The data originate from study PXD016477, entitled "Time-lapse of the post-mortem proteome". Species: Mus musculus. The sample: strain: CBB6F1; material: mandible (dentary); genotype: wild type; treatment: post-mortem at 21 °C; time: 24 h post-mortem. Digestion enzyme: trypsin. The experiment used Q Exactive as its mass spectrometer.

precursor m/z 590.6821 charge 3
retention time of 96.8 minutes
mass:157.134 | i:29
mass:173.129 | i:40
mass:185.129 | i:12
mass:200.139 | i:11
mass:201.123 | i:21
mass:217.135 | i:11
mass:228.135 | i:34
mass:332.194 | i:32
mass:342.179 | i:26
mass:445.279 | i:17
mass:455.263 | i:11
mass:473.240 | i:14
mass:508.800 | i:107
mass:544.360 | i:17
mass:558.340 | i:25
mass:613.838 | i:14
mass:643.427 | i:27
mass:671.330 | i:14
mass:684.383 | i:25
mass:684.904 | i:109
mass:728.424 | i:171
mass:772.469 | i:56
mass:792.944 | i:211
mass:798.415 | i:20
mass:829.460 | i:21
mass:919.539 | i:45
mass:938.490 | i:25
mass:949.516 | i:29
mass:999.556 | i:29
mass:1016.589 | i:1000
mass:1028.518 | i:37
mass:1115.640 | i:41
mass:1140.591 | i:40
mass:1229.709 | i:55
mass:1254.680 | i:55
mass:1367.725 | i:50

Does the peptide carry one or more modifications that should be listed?
Nope.

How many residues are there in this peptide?
Length: 15 residues.

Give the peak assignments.
544.36	y4
643.43	y5 +V
772.47	y6 +E
919.54	y7 +F
1016.59	y8 +P
508.80	y8 2+
558.34	y9 2+ +V
1229.71	y10 +N
201.12	b2 +TV
999.56	y8-NH3
173.13	a2
200.14	int(IN-CO)
228.14	int(IN)
342.18	int(NLN)
455.26	int(INLN)
473.24	int(VPFE)

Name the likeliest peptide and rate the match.
TVINLNVPFEVIKQR (0.99)

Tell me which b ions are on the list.
b2.

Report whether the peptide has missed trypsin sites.
The sequence shows 1: after K13.